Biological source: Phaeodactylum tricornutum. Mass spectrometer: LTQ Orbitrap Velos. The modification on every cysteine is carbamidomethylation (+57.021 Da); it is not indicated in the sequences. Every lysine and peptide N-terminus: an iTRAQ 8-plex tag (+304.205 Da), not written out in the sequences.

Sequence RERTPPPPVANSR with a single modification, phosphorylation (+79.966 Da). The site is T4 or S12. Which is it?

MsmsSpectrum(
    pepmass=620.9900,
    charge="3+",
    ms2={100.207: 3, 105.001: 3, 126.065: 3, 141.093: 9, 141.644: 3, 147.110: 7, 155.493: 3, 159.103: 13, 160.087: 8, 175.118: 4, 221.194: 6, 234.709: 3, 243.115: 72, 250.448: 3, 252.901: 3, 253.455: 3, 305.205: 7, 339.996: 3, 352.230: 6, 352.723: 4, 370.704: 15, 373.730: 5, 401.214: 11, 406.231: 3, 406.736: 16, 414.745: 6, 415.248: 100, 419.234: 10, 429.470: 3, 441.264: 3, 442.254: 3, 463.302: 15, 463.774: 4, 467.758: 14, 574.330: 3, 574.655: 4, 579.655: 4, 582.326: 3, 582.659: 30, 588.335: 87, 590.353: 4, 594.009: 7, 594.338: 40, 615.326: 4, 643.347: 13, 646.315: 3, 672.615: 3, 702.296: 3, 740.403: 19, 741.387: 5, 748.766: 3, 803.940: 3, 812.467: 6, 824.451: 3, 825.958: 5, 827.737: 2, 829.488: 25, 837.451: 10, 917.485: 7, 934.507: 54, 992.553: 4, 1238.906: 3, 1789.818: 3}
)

Supporting ion data: y7++ at 370.704, y7 at 740.403 and y9 at 934.507. Fit: T4, not S12. RERT(ph)PPPPVANSR, modified at T4.

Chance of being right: 0.90
Assigned peaks:
175.118,y1
370.704,y7++
373.730,b3++
415.248,b4-H3PO4++
419.234,y8++
463.774,b5-H3PO4++
467.758,y9++
588.335,prec-H3PO4+++
590.353,b2
643.347,y6
740.403,y7
829.488,b4-H3PO4
837.451,y8
917.485,y9-NH3
934.507,y9